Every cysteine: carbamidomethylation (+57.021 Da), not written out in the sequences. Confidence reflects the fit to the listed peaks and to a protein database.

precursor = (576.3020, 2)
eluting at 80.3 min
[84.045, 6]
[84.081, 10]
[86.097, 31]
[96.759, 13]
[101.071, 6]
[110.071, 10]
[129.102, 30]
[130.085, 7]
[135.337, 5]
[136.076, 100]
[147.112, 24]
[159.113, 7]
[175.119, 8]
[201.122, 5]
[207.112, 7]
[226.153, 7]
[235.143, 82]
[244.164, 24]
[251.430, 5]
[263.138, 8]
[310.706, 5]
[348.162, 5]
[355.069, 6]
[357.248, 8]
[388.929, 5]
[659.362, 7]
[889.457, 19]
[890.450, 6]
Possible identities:
* YVTENSTLPK, probability 99%
Mods: none | Elemental formula: C51H82N12O18 | Theoretical neutral mass: 1150.5870 Da | Bond coverage: 4 of 9 | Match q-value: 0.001 | Precursor neutral mass: 1150.589 Da | Order not fixed by the main ion series: Y1-V2, T3-T7
Identified fragments:
[84.045, 6] "imm(E-H2O)"
[84.081, 10] "imm(K-NH3)"
[86.097, 31] "imm(L/I)"
[96.759, 13] "unassigned"
[101.071, 6] "unassigned"
[110.071, 10] "unassigned"
[129.102, 30] "y1-H2O"
[130.085, 7] "y1-NH3"
[135.337, 5] "unassigned"
[136.076, 100] "imm(Y)"
[147.112, 24] "y1"
[159.113, 7] "unassigned"
[175.119, 8] "unassigned"
[201.122, 5] "int. VT"
[207.112, 7] "unassigned"
[226.153, 7] "y2-H2O"
[235.143, 82] "a2"
[244.164, 24] "y2"
[251.430, 5] "unassigned"
[263.138, 8] "b2"
[310.706, 5] "unassigned"
[348.162, 5] "unassigned"
[355.069, 6] "unassigned"
[357.248, 8] "y3"
[388.929, 5] "unassigned"
[659.362, 7] "unassigned"
[889.457, 19] "y8"
[890.450, 6] "unassigned"

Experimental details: Source species: Trichoplax sp. H2. Sample conditions: material: whole animals. Digestion enzyme: trypsin. The measurements used Q Exactive as the mass spectrometer and HCD for fragmentation.